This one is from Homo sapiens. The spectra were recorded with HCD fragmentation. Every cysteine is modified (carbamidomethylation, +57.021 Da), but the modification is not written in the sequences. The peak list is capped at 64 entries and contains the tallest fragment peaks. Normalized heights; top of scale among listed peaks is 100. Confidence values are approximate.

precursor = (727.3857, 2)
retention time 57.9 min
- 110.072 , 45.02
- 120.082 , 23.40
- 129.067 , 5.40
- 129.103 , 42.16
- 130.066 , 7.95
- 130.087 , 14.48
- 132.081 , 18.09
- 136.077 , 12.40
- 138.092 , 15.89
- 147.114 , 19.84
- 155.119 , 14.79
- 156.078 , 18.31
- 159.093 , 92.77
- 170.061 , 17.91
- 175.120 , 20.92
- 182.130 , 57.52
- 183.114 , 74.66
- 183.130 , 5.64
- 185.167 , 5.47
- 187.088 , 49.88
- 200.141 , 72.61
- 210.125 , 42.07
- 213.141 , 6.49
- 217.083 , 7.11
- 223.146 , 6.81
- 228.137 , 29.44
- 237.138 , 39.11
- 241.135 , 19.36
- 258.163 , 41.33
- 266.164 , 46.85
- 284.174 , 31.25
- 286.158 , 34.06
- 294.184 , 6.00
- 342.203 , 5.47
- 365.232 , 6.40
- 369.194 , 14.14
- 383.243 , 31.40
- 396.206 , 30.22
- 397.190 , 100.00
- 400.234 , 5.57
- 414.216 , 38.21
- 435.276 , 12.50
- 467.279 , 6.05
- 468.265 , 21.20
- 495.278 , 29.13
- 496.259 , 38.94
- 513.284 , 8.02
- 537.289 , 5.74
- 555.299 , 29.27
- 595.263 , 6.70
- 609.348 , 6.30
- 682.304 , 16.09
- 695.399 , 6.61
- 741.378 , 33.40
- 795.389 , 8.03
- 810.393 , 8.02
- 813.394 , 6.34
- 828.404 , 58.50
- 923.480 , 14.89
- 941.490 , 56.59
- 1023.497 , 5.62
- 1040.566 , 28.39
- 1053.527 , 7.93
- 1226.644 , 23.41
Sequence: QVWVLSWGDVHK
Assignment confidence: 99%
Explained intensity: 69% | Source protein: Follistatin-related protein 4 (FSTL4, Q6MZW2) | Order not fixed by the main ion series: Q1-V2, G8-D9
Labelled peaks: 110.072 imm H, 129.103 y1-H2O, 130.087 y1-NH3, 147.114 y1, 159.093 imm W, 200.141 a2, 210.125 b2-H2O, 228.137 b2, 237.138 internal-VH, 258.163 internal-VW-CO, 266.164 y2-H2O, 284.174 y2, 286.158 internal-VW, 365.232 y3-H2O, 383.243 y3, 396.206 b3-H2O, 397.190 b3-NH3, 414.216 b3, 495.278 b4-H2O, 496.259 b4-NH3, 513.284 b4, 537.289 y5-H2O, 555.299 y5, 609.348 b5-NH3, 695.399 b6-H2O, 741.378 y6, 810.393 y7-H2O, 828.404 y7, 923.480 y8-H2O, 941.490 y8, 1040.566 y9, 1053.527 b9-H2O, 1226.644 y10